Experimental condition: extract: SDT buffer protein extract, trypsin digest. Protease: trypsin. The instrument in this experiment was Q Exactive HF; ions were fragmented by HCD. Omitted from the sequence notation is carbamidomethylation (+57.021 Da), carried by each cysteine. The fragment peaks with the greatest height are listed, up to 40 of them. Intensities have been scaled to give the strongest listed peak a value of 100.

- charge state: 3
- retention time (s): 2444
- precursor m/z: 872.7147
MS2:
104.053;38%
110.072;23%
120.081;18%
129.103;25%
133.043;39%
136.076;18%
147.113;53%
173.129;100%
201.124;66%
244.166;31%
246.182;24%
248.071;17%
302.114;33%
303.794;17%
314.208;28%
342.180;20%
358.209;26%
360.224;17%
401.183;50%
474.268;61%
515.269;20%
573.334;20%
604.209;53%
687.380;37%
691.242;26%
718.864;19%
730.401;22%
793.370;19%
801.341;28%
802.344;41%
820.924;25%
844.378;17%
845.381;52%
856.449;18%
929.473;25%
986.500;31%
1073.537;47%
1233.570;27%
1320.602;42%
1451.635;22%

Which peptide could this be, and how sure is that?
SIIESCDCTVMSCSGNQNVNNVK, firm

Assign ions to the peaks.
Imm-M 104.053
y1-H2O 129.103
Imm-C(cam) 133.043
y1 147.113
a2 173.129
b2 201.124
y2 246.182
internal SC 248.071
b3 314.208
internal QNV 342.180
y3 360.224
y4 474.268
y5 573.334
y6 687.380
y8 929.473
y9 986.500
y10 1073.537
y11 1233.570
y12 1320.602
y13 1451.635

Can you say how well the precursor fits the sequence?
Since the calculated m/z is 872.7101, the error works out to +5.3 ppm.